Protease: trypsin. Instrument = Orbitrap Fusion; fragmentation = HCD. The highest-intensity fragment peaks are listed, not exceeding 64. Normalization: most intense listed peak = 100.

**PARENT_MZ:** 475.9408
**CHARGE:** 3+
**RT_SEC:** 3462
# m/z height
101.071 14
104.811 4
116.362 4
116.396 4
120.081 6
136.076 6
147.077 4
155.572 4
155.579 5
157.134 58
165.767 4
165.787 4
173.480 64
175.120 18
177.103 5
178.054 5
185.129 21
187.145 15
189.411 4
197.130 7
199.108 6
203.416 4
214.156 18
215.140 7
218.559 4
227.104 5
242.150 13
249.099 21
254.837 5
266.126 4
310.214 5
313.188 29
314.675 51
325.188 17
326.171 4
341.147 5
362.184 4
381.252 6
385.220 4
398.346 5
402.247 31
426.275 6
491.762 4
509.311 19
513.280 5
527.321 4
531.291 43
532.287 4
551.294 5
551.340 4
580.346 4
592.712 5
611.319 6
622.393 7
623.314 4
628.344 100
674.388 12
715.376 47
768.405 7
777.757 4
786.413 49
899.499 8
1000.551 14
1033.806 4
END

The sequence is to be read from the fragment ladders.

For precursor m/z 475.9408 and charge 3+: neutral mass 1424.801 Da.

y ions, from the C-terminus, starting at water plus a proton (19.018):
y1 175.120: +156.102 = R
y3 402.247: +227.127 = a gap consistent with A + R, or L/I + N, or Q + V
y4 531.291: +129.044 = E
y5 628.344: +97.053 = P
y6 715.376: +87.032 = S
y7 786.413: +71.037 = A
y8 899.499: +113.086 = L/I
y9 1000.551: +101.052 = T
Difference between MH+ and the last y ion: 425.26 = a gap, left open

Stepping through the b ions from the N-terminus, beginning from a proton (1.007):
b2 185.129: +184.122 = a gap consistent with A + L/I
b3 313.188: +128.059 = Q
b4 426.275: +113.087 = L/I
b5 527.321: +101.046 = T

Combined: [184.122 Da]QLTLASPE[227.127 Da]R. These steps give only the mass of each gap. Each L may be isoleucine.

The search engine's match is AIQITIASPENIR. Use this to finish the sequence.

AI weighs 184.121, for the gap of 184.122.
NI weighs 227.127, for the gap of 227.127.
Its calculated mass is 1424.799 Da, and the precursor gives 1424.801.

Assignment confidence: firm
Assigned peaks:
m/z 101.071: Q immonium
m/z 157.134: a2
m/z 175.120: y1
m/z 185.129: b2
m/z 187.145: int. IT-CO
m/z 197.130: int. IT-H2O
m/z 199.108: int. PE-CO
m/z 214.156: int. IQ-CO
m/z 215.140: int. IT
m/z 227.104: int. PE
m/z 242.150: int. IQ
m/z 313.188: b3
m/z 314.675: y5²⁺
m/z 341.147: int. PEN
m/z 385.220: y3-NH3
m/z 402.247: y3
m/z 426.275: b4
m/z 509.311: b5-H2O
m/z 513.280: y4-H2O
m/z 527.321: b5
m/z 531.291: y4
m/z 611.319: y5-NH3
m/z 622.393: b6-H2O
m/z 628.344: y5
m/z 715.376: y6
m/z 768.405: y7-H2O
m/z 786.413: y7
m/z 899.499: y8
m/z 1000.551: y9